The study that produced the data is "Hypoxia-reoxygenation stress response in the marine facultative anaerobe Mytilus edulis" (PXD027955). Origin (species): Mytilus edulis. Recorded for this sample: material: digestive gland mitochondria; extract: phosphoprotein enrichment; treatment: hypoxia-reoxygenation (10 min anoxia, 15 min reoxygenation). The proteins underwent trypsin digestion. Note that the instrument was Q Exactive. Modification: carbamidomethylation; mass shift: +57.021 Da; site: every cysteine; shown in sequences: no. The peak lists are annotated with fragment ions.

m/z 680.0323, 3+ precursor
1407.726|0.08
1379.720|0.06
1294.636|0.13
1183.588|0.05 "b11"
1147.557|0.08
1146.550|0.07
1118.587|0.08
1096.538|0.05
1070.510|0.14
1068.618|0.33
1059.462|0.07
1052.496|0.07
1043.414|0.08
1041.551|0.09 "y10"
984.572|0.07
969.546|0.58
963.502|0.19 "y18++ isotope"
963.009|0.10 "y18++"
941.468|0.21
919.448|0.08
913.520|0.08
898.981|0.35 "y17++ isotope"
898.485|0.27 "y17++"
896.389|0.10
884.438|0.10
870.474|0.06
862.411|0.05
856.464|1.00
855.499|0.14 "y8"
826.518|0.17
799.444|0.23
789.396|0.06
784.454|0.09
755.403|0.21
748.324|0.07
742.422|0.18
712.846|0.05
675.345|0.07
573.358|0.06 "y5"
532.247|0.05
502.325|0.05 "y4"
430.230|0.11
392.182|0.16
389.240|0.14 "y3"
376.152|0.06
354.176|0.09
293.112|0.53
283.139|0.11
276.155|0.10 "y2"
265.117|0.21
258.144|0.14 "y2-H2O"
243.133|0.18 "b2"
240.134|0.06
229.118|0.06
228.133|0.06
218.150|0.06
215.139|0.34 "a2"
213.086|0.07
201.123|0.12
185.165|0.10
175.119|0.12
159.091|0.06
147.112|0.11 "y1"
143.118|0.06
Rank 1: IEGEVVRVN[Deamidated]GEPGQAILEK (highly likely, 90%)
Bond coverage: 9 of 18; Protein match: UspA domain-containing protein (MEDL_42557, A0A8S3TL51); Location: 89-107; Organism: Mytilus edulis; Precursor neutral mass: 2037.075 Da